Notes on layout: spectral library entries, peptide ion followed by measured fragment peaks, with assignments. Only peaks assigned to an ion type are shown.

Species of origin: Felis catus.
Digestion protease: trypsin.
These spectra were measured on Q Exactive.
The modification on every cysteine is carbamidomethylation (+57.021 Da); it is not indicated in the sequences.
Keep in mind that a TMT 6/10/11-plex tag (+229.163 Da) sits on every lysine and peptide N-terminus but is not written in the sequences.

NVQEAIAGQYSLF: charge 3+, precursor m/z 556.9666
101.072/19 <immonium Q>
102.056/10 <immonium E>
120.081/100 <immonium F>
136.076/33 <immonium Y>
157.134/2 <int. AI-CO>
166.086/31 <y1>
185.128/5 <int. AI>
186.088/16 <int. GQ>
223.108/4 <int. YS-CO>
230.170/30 <tag ion>
233.092/3 <int. YS-H2O>
251.102/2 <int. YS>
257.124/10 <int. AGQ>
279.169/3 <y2>
316.217/2 <a1>
344.213/22 <b1>
443.282/22 <b2>
543.347/2 <a3>
571.339/19 <b3>
672.390/6 <a4>
700.383/41 <b4>
771.420/44 <b5>
884.507/15 <b6>
1012.557/2 <b8>
Posterior probability: 99%

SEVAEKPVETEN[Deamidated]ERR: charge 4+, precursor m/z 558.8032
102.055/13 <immonium E>
112.088/10 <immonium R-NH3>
158.092/5 <y1-NH3>
166.114/32 <y2^2>
169.134/12 <int. PV-CO>
175.119/43 <y1>
197.127/6 <int. PV>
221.630/11 <y3-H2O^2>
222.121/5 <y3-NH3^2>
230.170/77 <tag ion>
230.635/100 <y3^2>
279.633/7 <y4-NH3^2>
288.149/32 <y4^2>
317.200/6 <b1>
403.189/7 <y6^2>
443.238/8 <y3-NH3>
446.245/28 <b2>
545.316/14 <b3>
551.830/42 <b6^2>
616.351/11 <b4>
714.411/13 <b9^2>
745.392/9 <b5>
829.463/8 <b11^2>
886.971/18 <b12^2>
Posterior probability: 99%

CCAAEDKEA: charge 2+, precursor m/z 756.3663
230.171/100 <tag ion>
362.207/14 <a1>
390.204/26 <b1>
550.233/11 <b2>
576.355/45 <y3>
621.264/10 <b3>
647.328/8 <b7^2>
691.381/8 <y4>
692.307/8 <b4>
747.856/9 <precursor-NH3^2>
936.375/33 <b6>
Posterior probability: 99%

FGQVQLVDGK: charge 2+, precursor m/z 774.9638
120.081/15 <immonium F>
230.170/100 <tag ion>
349.243/10 <a1>
376.276/11 <y1>
377.239/15 <b1>
433.298/72 <y2>
534.324/12 <a3>
548.325/20 <y3>
562.319/31 <b3>
633.391/12 <a4>
647.397/11 <y4>
661.392/16 <b4>
760.479/9 <y5>
761.457/7 <a5>
766.448/10 <precursor-NH3^2>
789.445/22 <b5>
888.538/9 <y6>
902.531/14 <b6>
987.611/7 <y7>
1001.596/10 <b7>
1116.627/25 <b8>
1172.680/8 <y9>
Posterior probability: 99%